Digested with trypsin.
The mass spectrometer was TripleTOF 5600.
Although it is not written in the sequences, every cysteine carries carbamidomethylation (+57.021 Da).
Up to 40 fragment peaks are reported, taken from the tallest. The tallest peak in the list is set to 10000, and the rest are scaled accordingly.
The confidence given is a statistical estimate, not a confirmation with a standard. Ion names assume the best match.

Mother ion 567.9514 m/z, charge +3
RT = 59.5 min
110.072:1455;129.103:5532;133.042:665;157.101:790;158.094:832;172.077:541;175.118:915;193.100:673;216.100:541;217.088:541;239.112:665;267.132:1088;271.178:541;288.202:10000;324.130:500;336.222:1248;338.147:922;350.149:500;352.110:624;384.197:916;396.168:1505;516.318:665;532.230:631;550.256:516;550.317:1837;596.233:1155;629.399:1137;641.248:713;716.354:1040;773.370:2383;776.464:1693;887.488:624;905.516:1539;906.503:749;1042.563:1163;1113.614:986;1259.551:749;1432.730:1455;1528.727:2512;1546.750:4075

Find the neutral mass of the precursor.
With 1.00728 as the proton mass, (m/z − 1.00728) × 3 = 1700.832 Da.

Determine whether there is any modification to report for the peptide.
Negative.

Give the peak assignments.
y1 at 175.12, y2 at 288.20, y4 at 516.32, y5 at 629.40, y6 at 776.46, y7 at 905.52, y8 at 1042.56, y9 at 1113.61, y12^2 at 716.35, y13^2 at 773.37, y1-NH3 at 158.09, y2-NH3 at 271.18, y7-H2O at 887.49, y13-NH3 at 1528.73, a2 at 129.10, internal-AHE at 338.15, imm. H at 110.07, imm. C(cam) at 133.04

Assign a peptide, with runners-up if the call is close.
GVNGTCAHEFIIDLR
Estimated confidence: 0.99

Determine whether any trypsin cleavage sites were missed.
Missed cleavages: none.

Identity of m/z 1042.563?
The peak at m/z 1042.563 comes from y8, that is, the last 8 residues (HEFIIDLR), charge 1+.